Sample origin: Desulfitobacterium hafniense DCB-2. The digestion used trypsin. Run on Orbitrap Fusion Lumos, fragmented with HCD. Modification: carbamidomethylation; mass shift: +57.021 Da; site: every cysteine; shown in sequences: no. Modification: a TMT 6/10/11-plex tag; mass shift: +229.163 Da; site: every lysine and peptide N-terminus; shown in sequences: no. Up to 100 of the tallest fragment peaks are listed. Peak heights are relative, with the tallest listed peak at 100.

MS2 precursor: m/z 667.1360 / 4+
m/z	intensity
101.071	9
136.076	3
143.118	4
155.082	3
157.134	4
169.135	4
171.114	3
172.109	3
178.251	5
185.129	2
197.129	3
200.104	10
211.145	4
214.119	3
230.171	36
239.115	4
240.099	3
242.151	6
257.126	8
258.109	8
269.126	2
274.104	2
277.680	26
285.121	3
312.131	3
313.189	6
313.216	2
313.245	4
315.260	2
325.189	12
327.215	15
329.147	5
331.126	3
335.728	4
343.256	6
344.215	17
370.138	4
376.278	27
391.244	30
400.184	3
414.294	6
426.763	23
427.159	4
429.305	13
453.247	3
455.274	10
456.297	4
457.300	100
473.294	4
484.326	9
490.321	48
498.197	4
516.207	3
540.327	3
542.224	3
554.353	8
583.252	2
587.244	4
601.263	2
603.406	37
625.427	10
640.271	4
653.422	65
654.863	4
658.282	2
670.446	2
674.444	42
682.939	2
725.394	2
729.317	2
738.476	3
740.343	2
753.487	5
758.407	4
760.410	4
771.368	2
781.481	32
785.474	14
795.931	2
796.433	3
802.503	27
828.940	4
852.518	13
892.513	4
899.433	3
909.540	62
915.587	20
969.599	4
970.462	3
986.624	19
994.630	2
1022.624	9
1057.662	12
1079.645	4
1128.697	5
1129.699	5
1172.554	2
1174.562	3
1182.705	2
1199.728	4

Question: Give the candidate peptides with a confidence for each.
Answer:
1. NIPVQAGLGGGSADAAAALQALNK (0.99)

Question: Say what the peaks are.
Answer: 101.071 -> imm. Q; 143.118 -> internal GL-CO; 157.134 -> internal AL-CO; 169.135 -> internal PV-CO; 171.114 -> internal GL; 172.109 -> internal QA-CO; 185.129 -> internal AL; 197.129 -> internal PV; 200.104 -> internal QA; 211.145 -> internal IP; 214.119 -> internal AAA; 230.171 -> cleaved tag; 242.151 -> internal LQ; 257.126 -> internal QAG; 258.109 -> internal ADA; 274.104 -> internal SAD; 313.189 -> internal ALQ; 325.189 -> internal PVQ; 329.147 -> internal ADAA; 331.126 -> internal GSAD; 344.215 -> b1; 376.278 -> y1; 429.305 -> a2; 453.247 -> internal PVQAG; 457.300 -> b2; 473.294 -> y2-NH3; 490.321 -> y2; 554.353 -> b3; 603.406 -> y3; 625.427 -> a4; 653.422 -> b4; 674.444 -> y4; 753.487 -> a5; 781.481 -> b5; 785.474 -> y5-NH3; 802.503 -> y5; 852.518 -> b6; 892.513 -> b7-NH3; 909.540 -> b7; 915.587 -> y6; 969.599 -> y7-NH3; 986.624 -> y7; 994.630 -> a8; 1022.624 -> b8; 1057.662 -> y8; 1079.645 -> b9; 1128.697 -> y9; 1129.699 -> y9 iso1; 1182.705 -> y10-NH3; 1199.728 -> y10